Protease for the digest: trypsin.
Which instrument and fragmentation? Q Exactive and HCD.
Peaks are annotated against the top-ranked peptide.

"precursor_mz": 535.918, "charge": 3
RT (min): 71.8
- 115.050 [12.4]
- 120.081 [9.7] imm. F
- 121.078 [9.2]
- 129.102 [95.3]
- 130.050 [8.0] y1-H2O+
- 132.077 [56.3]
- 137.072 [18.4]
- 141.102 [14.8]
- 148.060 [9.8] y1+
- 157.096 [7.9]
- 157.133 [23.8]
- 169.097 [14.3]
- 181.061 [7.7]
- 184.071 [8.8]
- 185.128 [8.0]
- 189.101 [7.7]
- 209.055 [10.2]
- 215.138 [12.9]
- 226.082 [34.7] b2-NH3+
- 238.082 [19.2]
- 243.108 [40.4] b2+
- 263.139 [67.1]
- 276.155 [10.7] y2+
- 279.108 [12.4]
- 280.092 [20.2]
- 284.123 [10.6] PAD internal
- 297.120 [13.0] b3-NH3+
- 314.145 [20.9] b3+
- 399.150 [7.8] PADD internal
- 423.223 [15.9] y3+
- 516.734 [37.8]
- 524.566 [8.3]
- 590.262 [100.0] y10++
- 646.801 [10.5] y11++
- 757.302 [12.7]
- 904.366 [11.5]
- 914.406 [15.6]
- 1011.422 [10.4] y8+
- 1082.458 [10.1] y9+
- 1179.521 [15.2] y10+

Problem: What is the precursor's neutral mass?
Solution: It is 1604.732 Da, since (m/z − 1.00728) × 3 gives that value.

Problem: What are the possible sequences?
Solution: NQAIPADDKDDFKE
Est. probability: 99%

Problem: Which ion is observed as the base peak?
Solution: Ion y10++ is the peak at m/z 590.262: the last 10 residues (PADDKDDFKE), charge 2+.

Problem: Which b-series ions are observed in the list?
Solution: b2 and b3.